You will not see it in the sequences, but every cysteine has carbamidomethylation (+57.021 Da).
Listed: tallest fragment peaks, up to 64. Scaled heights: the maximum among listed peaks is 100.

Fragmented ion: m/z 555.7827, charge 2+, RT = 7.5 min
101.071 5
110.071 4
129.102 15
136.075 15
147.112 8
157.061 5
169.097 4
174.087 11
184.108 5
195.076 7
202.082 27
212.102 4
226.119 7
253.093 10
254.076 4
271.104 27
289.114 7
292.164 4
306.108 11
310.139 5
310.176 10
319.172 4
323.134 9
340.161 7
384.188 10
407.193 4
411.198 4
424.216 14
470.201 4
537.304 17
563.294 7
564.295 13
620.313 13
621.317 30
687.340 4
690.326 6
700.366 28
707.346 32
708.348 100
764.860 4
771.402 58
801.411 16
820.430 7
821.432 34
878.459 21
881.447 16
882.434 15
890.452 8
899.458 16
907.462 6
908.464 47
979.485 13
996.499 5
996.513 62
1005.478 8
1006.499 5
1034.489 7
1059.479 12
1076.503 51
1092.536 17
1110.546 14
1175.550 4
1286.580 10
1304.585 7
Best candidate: NPQAYLNYK, 99%
PTMs: none; Chemical formula: C51H75N13O15; Calculated mass: 1109.5506 Da; Intensity explained: 33%; Bonds covered: 8 of 8; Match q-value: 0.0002
Identified fragments:
101.071,Imm-Q
129.102,y1-H2O
136.075,Imm-Y
147.112,y1
184.108,a2
195.076,b2-NH3
212.102,b2
292.164,y2-H2O
310.176,y2
323.134,b3-NH3
340.161,b3
407.193,y3-NH3
411.198,b4
424.216,y3
537.304,y4
687.340,b6
700.366,y5
771.402,y6
882.434,y7-NH3
899.458,y7
979.485,y8-NH3
996.513,y8

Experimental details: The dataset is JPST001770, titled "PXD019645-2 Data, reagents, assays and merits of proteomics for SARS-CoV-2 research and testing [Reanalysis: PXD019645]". Digest: trypsin. Measurements were performed with Orbitrap Fusion Lumos as the instrument.